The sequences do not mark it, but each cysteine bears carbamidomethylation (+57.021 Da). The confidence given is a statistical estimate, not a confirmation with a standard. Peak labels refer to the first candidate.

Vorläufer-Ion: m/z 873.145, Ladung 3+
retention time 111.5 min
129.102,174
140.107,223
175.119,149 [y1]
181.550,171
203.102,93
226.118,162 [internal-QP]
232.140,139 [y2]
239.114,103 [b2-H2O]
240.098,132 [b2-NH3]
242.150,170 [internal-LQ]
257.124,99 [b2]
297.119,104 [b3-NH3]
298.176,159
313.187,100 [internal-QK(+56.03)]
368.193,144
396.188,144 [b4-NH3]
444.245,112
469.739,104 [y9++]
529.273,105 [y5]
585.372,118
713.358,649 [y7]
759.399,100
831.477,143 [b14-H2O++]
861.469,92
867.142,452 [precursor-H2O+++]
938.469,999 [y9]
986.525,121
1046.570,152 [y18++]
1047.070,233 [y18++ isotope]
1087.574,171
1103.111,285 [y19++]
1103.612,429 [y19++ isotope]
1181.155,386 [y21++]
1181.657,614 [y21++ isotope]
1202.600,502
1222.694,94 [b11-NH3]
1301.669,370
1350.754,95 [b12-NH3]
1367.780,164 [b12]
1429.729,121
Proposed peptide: QQGVLALRPYLQK(+56.03)QPQPSPAEGR (tentative, 40%); else other (tentative, 60%)
Measured neutral mass: 2616.413 Da

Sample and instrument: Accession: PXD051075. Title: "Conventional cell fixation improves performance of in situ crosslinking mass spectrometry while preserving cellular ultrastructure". Organisms in this study: Escherichia coli and Homo sapiens. Digestion of the proteins employed trypsin. The fragmentation method was HCD, and the measurements were made on Orbitrap Eclipse.